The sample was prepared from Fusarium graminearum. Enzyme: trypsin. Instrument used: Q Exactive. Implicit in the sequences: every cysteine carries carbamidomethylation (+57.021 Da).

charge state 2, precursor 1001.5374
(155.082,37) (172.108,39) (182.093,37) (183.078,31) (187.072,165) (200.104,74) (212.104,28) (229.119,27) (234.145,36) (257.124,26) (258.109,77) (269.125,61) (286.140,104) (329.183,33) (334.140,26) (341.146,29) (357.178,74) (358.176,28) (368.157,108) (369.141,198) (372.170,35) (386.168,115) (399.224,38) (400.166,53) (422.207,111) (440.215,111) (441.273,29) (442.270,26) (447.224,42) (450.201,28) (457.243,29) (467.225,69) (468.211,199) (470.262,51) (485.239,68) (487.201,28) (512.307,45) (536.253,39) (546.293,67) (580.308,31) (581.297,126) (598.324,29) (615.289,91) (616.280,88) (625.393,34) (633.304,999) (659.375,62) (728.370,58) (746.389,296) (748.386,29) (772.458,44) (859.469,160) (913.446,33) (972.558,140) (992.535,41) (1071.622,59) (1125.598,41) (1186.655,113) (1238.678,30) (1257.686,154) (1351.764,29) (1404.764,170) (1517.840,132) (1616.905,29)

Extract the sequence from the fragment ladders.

The uncharged mass of the precursor at m/z 1001.5374 (2+) is 2001.060 Da.

The y series goes from the C-terminus, and its starting value is water plus a proton (19.018):
y2 234.145: +215.127 = a gap consistent with K + S
y4 422.207: +188.062 = a gap consistent with G + M, or S + T
y5 536.253: +114.046 = N
y6 633.304: +97.051 = P
y7 746.389: +113.085 = L/I
y8 859.469: +113.080 = L/I
y9 972.558: +113.089 = L/I
y10 1071.622: +99.064 = V
y11 1186.655: +115.033 = D
y12 1257.686: +71.031 = A
y13 1404.764: +147.078 = F
y14 1517.840: +113.076 = L/I
y15 1616.905: +99.065 = V
Going from the last y ion to the whole peptide (MH+): 385.16 = a gap of unknown composition

We read the b series from the N-terminus, starting from a proton (1.007):
b2 200.104: +199.097 = a gap consistent with A + Q
b3 257.124: +57.020 = G
b4 386.168: +129.044 = E
b5 485.239: +99.071 = V
b6 598.324: +113.085 = L/I

These steps get as far as (199.097 Da)GEVLFADVLLLPN(188.062 Da)(215.127 Da), leaving the gaps open. Each L may be isoleucine.

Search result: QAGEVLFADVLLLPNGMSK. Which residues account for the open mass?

Gap 199.097 -> QA (199.096)
Gap 188.062 -> GM (188.062)
Gap 215.127 -> SK (215.127)
The whole peptide comes to 2001.060 Da, against 2001.060 measured.

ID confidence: 99%
Assignments:
633.304,y6
746.389,y7
468.211,b5-NH3
369.141,b4-NH3
1404.764,y13
187.072,int. GE
859.469,y8
1257.686,y12
972.558,y9
1517.840,y14
581.297,b6-NH3
386.168,b4
1186.655,y11
422.207,y4
368.157,b4-H2O
286.140,int. GEV
615.289,y6-H2O
616.280,y6-NH3
258.109,int. AGE
357.178,int. AGEV
200.104,b2
467.225,b5-H2O
485.239,b5
269.125,int. PNG
1071.622,y10
728.370,b7-NH3
400.166,int. PNGM
447.224,int. LFAD
992.535,precursor-H2O++
1125.598,b11-H2O
536.253,y5
172.108,a2
399.224,int. GEVL
182.093,b2-H2O
234.145,y2
913.446,b9-H2O
580.308,b6-H2O
183.078,b2-NH3
1238.678,b12-H2O
1616.905,y15
457.243,a5
441.273,int. DVLL
1351.764,b13-H2O
598.324,b6
212.104,int. PN
487.201,int. PNGMS
229.119,int. EV
334.140,int. FAD
257.124,b3